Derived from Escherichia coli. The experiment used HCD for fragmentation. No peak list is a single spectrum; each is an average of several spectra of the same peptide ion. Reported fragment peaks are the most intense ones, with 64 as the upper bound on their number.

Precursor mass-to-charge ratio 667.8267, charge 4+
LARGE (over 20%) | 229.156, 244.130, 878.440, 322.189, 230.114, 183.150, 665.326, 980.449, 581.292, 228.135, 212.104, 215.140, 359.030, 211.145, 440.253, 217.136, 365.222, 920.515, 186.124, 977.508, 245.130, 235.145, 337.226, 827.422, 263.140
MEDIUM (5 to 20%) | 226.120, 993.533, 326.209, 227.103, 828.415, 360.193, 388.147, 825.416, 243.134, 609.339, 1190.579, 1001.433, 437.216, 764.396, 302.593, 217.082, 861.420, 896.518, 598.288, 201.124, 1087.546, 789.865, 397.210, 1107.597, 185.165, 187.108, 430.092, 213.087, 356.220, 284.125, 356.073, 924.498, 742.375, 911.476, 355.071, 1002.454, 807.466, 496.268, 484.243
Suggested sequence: TAEGGAEHVQPITGDN[Deamidated]IVNVLDDFR
How sure: 0.90
PTMs: deamidation on N16; Molecular formula: C114H178N32O42; Monoisotopic mass: 2667.2776 Da; Share of listed intensity explained: 23%; Bonds covered: 9 of 24; Stretches of unproven order: T1-Q10, P11-I12, T13-N16, L21-D22, F24-R25
Marked peaks:
m/z 322.189: y2+
m/z 437.216: y3+
m/z 665.326: y5+
m/z 764.396: y6+
m/z 878.440: y7+
m/z 977.508: y8+
m/z 980.449: b10+
m/z 1190.579: b12+
m/z 789.865: b16++
m/z 861.420: y7-NH3+
m/z 284.125: b3-H2O+
m/z 440.253: int(QPIT)
m/z 484.243: int(PITGD)